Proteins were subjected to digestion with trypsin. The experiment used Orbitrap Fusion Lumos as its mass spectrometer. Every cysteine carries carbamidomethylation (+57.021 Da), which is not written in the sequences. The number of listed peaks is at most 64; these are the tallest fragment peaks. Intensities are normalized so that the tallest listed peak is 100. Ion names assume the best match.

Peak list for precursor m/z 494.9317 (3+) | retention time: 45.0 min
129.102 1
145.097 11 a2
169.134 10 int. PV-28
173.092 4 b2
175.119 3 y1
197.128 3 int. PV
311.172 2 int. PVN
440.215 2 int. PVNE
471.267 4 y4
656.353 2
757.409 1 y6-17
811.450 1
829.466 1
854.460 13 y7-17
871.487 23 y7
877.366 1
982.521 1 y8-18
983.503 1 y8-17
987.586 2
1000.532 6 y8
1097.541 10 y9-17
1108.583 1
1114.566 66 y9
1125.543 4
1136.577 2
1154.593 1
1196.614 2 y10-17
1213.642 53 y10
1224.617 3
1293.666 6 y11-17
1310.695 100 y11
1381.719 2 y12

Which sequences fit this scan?
TAPVNEPFRPQAR, secure